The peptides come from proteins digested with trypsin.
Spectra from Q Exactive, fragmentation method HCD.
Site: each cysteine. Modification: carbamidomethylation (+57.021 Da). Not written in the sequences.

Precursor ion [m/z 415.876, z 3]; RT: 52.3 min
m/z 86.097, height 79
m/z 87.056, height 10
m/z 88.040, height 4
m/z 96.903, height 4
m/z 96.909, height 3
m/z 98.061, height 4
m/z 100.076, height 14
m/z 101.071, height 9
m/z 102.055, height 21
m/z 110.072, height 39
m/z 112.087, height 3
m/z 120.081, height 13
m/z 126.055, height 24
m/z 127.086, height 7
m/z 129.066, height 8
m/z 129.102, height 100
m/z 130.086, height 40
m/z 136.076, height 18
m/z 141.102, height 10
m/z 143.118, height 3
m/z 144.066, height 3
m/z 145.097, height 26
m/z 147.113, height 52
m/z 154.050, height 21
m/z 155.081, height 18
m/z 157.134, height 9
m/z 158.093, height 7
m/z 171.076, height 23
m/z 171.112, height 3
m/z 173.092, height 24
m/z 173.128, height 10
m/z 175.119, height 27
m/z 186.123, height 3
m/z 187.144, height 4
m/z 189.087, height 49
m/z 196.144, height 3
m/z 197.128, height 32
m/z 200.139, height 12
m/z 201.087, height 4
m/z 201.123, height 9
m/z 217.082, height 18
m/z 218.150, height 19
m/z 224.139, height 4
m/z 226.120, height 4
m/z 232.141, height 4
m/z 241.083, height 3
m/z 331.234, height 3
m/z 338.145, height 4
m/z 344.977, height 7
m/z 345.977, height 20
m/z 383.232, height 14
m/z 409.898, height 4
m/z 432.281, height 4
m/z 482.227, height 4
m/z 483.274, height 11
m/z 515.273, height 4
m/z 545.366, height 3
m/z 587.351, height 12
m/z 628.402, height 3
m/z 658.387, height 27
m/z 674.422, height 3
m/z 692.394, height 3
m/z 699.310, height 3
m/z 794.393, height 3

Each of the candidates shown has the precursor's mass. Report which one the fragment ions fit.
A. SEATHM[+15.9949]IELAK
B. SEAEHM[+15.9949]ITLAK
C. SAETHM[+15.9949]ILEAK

SEAEHM[+15.9949]ITLAK, labeled B. A count of matched b and y ions gives 5 for A, 8 for B and 2 for C.

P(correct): 99%
Fragment ions:
  129.10 y1-H2O
  86.10 L/I immonium
  147.11 y1
  189.09 a2
  130.09 y1-NH3
  110.07 H immonium
  102.06 E immonium
  218.15 y2
  217.08 b2
  200.14 y2-H2O
  483.27 y9-CH4SO++
  201.12 y2-NH3
  338.15 internal AEH
  432.28 y4
  515.27 y9++
  545.37 y5
  331.23 y3
  628.40 y6-CH4SO
  692.39 y6